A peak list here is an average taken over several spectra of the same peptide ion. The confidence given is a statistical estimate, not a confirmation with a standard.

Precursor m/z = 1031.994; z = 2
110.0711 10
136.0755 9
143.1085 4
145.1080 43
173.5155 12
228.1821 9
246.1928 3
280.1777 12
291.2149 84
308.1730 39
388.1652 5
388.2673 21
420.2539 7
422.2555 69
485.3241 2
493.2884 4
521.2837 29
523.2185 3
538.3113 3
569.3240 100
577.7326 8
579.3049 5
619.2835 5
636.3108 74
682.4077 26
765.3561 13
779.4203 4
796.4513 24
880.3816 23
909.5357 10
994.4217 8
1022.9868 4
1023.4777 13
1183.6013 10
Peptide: [+144.1021]-YVNDEDNC[+57.0215]LNIFMK[+144.1021] (almost certain, 99%)
Share of listed intensity explained: 88%; Order not shown by the fragments: V2-N3
Annotation:
  569.32 y3
  291.21 y1
  636.31 b4
  422.26 y2
  145.11 whole tag
  308.17 b1
  521.28 b3
  682.41 y4
  796.45 y5
  880.38 b6
  765.36 b5
  1023.48 prec-NH3++
  280.18 a1
  909.54 y6
  1183.60 y8
  136.08 immonium Y
  994.42 b7
  388.17 int(NC[+57.0215]L)
  619.28 b4-NH3
  493.29 a3
  779.42 y5-NH3
  1022.99 prec-H2O++

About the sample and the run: Organism of origin: Plasmodium falciparum. Frag. method: HCD.